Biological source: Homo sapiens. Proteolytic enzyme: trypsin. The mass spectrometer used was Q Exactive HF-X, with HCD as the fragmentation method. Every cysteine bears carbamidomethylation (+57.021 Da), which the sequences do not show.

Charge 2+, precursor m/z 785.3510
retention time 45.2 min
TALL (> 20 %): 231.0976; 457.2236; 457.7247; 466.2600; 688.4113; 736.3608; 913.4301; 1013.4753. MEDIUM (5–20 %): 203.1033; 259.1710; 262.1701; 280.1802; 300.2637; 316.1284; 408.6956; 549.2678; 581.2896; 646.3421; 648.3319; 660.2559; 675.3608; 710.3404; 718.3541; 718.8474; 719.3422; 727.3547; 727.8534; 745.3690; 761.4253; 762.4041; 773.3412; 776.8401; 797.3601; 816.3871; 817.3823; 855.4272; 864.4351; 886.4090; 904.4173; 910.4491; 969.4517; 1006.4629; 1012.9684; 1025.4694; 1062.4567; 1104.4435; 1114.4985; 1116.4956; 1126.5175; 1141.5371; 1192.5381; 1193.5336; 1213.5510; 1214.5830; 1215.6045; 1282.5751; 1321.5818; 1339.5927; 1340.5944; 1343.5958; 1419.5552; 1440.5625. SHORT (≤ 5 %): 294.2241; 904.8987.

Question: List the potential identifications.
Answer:
1) K(+4.03)GS(+79.97)STDISEDWEK(+4.03)	0.90
2) K(+4.03)GSS(+79.97)TDISEDWEK(+4.03)	0.05
The site of the modification is ambiguous.

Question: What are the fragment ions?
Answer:
b3-H3PO4 259.17
y2-H2O 262.17
y2 280.18
int WE 316.13
y3 466.26
y4 581.29
b6 660.26
b7-H3PO4 675.36
y5 710.34
parent-H3PO4 2+ 736.36
b8-H3PO4 762.40
b7 773.34
parent-NH3 2+ 776.84
y6 797.36
y7 910.45
b10-H3PO4 1006.46
y8 1025.47
b10 1104.44
y9 1126.52
b11-H3PO4 1192.54
b11-H3PO4 isotope 1193.53
y10 1213.55
y11-H3PO4 1282.58
b12-H3PO4 1321.58
y12-H3PO4 1339.59
y12-H3PO4 isotope 1340.59
b12 1419.56

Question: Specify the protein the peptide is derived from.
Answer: BSD domain-containing protein 1 (BSDC1, Q9NW68), residues 385 to 397.

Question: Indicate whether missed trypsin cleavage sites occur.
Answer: Missed sites: 0.

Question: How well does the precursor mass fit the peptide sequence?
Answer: The mass error is +1.7 ppm, as the calculated m/z is 785.3496.

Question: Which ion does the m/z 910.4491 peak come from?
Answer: m/z 910.4491 is assigned as y7, that is, the last 7 residues (ISEDWEK), charge 1+.